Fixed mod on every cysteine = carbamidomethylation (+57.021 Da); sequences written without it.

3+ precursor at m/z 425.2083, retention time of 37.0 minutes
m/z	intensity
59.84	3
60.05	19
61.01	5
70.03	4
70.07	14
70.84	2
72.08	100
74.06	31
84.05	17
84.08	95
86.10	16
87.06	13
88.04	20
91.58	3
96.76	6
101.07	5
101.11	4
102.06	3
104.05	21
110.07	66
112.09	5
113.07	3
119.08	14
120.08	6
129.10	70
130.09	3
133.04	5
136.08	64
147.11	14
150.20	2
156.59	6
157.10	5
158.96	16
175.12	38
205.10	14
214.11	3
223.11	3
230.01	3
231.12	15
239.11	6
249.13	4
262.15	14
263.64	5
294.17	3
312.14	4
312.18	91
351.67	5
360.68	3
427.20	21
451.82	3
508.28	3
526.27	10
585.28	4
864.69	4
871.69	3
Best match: KHTMSYVDHR (prob. 0.99)
Modified residues: none
Monoisotopic mass: 1272.6033 Da
Share of listed intensity explained: 69%
Bond coverage: 5 of 9
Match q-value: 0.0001
Protein match: Succinate dehydrogenase [ubiquinone] flavoprotein subunit, mitochondrial (TRIADDRAFT_38520, B3SD21)
Measured neutral mass: 1272.603 Da
Order taken from the database: K1-S5
Assignments:
59.84	3	unknown
60.05	19	Imm-S
61.01	5	unknown
70.03	4	unknown
70.07	14	unknown
70.84	2	unknown
72.08	100	Imm-V
74.06	31	Imm-T
84.05	17	unknown
84.08	95	Imm-K-NH3
86.10	16	unknown
87.06	13	unknown
88.04	20	Imm-D
91.58	3	unknown
96.76	6	unknown
101.07	5	unknown
101.11	4	a1
102.06	3	unknown
104.05	21	Imm-M
110.07	66	Imm-H
112.09	5	Imm-R-NH3
113.07	3	unknown
119.08	14	unknown
120.08	6	unknown
129.10	70	unknown
130.09	3	unknown
133.04	5	unknown
136.08	64	Imm-Y
147.11	14	unknown
150.20	2	unknown
156.59	6	y2++
157.10	5	unknown
158.96	16	unknown
175.12	38	y1
205.10	14	y3-H2O++
214.11	3	y3++
223.11	3	unknown
230.01	3	unknown
231.12	15	unknown
239.11	6	int. HT
249.13	4	b2-NH3
262.15	14	unknown
263.64	5	y4++
294.17	3	y2-H2O
312.14	4	unknown
312.18	91	y2
351.67	5	unknown
360.68	3	unknown
427.20	21	y3
451.82	3	unknown
508.28	3	unknown
526.27	10	y4
585.28	4	b5
864.69	4	unknown
871.69	3	unknown

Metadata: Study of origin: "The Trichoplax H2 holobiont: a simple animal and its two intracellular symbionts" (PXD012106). Biological source: Trichoplax sp. H2. Sample details: material: whole animals. Digestion of the proteins employed trypsin. Data were collected with HCD fragmentation on Q Exactive.